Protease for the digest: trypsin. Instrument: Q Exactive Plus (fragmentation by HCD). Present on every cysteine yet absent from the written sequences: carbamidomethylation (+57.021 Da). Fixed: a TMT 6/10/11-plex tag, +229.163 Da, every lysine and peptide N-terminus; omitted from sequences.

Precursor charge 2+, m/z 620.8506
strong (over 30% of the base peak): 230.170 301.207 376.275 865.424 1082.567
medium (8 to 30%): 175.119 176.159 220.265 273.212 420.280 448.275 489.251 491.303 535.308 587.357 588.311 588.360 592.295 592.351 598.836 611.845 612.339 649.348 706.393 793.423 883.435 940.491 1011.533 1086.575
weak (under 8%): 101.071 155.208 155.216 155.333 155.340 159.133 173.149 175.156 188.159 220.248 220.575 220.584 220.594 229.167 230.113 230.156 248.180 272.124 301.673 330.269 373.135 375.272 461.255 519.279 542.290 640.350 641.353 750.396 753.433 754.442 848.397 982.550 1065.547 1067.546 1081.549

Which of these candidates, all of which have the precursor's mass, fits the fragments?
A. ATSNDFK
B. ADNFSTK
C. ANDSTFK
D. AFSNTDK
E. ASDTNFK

AFSNTDK (D). Match counts for b and y ions: 4 for A, 4 for B, 4 for C, 12 for D and 4 for E.

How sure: high, 99%
Labelled peaks: 230.170 (cleaved tag), 273.212 (a(1)), 301.207 (b(1)), 376.275 (y(1)), 420.280 (a(2)), 448.275 (b(2)), 491.303 (y(2)), 535.308 (b(3)), 592.351 (y(3)), 611.845 (parent-H2O^2), 612.339 (parent-NH3^2), 649.348 (b(4)), 706.393 (y(4)), 750.396 (b(5)), 793.423 (y(5)), 848.397 (b(6)-NH3), 865.424 (b(6)), 940.491 (y(6))